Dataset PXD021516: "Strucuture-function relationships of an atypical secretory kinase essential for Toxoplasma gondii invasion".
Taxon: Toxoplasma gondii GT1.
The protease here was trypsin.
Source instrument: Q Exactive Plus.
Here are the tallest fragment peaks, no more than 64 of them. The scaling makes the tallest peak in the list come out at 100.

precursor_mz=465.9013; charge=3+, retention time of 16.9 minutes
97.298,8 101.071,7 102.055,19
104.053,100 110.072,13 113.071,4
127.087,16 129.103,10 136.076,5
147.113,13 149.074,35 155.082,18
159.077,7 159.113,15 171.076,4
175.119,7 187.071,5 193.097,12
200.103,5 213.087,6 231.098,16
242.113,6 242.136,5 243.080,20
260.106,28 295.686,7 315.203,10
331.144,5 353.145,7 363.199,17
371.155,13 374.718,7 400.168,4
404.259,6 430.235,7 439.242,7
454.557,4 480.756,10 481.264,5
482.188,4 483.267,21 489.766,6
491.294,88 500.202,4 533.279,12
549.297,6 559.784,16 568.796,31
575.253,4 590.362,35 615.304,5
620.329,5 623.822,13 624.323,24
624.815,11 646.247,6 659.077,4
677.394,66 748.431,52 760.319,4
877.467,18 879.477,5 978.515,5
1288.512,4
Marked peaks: y1 +K 147.113 | y3 +TR 404.259 | y4 +S 491.294 | y5 +V 590.362 | y5++ 295.686 | y6 +S 677.394 | y7 +A 748.431 | y7++ 374.718 | y8 +E 877.467 | y8++ 439.242 | y9 +T 978.515 | y9++ 489.766 | y10++ +S 533.279 | y11++ +A 568.796 | b2 +MQ 260.106 | b3 +A 331.144 | y1-H2O 129.103 | y8-H2O++ 430.235 | y9-H2O++ 480.756 | y11-H2O++ 559.784 | y12-H2O++ 623.822 | y12-NH3++ 624.323 | b2-NH3 243.080 | b4-H2O 400.168 | internal AS 159.077 | internal QA 200.103 | internal TE-H2O 213.087 | internal TE 231.098 | immonium Q 101.071 | immonium E 102.055 | immonium M 104.053
Best candidate: MQASTEASVSTRK (near certain)
Theoretical neutral mass: 1394.6824 Da
Cleavages seen: 10 of 12
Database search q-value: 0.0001
Protein match: Transmembrane protein (TGGT1_216180, A0A125YZ87)
Residues: 133-145
Species: Toxoplasma gondii